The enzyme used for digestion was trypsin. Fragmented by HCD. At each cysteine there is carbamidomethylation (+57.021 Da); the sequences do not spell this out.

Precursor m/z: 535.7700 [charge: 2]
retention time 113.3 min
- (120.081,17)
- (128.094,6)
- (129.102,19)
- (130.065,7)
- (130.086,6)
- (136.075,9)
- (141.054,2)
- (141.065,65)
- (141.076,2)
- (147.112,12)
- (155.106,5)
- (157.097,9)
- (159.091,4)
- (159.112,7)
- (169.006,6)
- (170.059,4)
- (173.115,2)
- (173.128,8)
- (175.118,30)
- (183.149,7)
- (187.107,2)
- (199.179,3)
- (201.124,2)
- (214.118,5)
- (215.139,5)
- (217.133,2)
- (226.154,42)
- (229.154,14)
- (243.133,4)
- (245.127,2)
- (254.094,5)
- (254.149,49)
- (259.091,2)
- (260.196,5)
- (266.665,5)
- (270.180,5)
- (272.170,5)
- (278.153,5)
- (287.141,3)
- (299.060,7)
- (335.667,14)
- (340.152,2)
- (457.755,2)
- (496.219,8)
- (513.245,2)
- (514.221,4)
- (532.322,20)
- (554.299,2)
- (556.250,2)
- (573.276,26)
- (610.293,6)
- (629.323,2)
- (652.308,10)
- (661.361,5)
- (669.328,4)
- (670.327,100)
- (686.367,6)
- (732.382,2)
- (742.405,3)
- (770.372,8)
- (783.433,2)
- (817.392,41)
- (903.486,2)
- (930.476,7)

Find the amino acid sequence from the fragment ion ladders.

For the precursor at m/z 535.7700 in charge state 2+, the neutral mass is 1069.525 Da.

y-ion ladder, read starting at the C-terminus, from H2O plus a proton (19.018):
y1 175.118: +156.100 = R
y 573.276: +398.158 = an unassigned stretch
y 670.327: +97.051 = P
y 817.392: +147.065 = F
y 930.476: +113.084 = L/I
Remainder from the last y ion to MH+: 140.06 = P with the terminal +43.01

From the N-terminus, the b series, with one proton (1.007) as its origin:
b1 141.065: +140.058 = P with the terminal +43.01
b2 254.149: +113.084 = L/I

Sequence with mass gaps: (+43.01)-PLFP(398.158 Da)R. Any L could be I.

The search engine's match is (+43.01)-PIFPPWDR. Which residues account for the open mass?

398.158 = PWD (calculated 398.159)
Its calculated mass is 1069.535 Da, and the precursor gives 1069.525.

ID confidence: 95%
What each peak is:
120.081  imm F
141.065  b(1)
159.091  imm W
175.118  y(1)
217.133  internal FP-CO
226.154  a(2)
245.127  internal FP
254.149  b(2)
287.141  y(4)^2
335.667  y(5)^2
496.219  internal PPWD
556.250  y(4)-NH3
573.276  y(4)
670.327  y(5)
817.392  y(6)
930.476  y(7)